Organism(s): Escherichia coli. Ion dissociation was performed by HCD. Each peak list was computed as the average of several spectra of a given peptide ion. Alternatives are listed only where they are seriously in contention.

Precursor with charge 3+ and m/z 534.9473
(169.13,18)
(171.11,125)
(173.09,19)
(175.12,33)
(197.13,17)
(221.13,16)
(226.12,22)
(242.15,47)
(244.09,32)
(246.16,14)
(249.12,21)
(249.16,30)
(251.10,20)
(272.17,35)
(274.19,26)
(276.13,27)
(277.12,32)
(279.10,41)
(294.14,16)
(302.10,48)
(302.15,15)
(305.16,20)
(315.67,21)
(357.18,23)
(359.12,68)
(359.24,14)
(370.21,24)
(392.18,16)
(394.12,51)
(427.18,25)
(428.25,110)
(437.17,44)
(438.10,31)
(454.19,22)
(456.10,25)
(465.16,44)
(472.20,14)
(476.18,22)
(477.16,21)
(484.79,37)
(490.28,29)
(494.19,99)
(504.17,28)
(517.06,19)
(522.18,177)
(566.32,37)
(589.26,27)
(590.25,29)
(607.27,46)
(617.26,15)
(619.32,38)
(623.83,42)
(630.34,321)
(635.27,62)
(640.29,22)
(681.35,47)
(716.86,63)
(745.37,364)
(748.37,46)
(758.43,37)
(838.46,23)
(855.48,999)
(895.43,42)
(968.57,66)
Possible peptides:
#1 IGADDYIPKPFNPR - 0.99
Monoisotopic mass: 1601.8202 Da | Source protein: DNA-binding dual transcriptional regulator OmpR (ompR, P0AA16) | Protein positions: 97-110 | Organism: Escherichia coli
Matched peaks: 175.12: y1 | 272.17: y2 | 630.34: y5 | 315.67: y5^2 | 758.43: y6 | 855.48: y7 | 428.25: y7^2 | 968.57: y8 | 484.79: y8^2 | 566.32: y9^2 | 623.83: y10^2 | 681.35: y11^2 | 716.86: y12^2 | 745.37: y13^2 | 171.11: b2 | 242.15: b3 | 357.18: b4 | 472.20: b5 | 635.27: b6 | 838.46: y7-NH3 | 454.19: b5-H2O | 617.26: b6-H2O | 607.27: a6 | 244.09: internal GAD | 251.10: internal DY-CO | 279.10: internal DY | 302.10: internal ADD | 359.12: internal GADD | 392.18: internal DYI | 394.12: internal DDY | 465.16: internal ADDY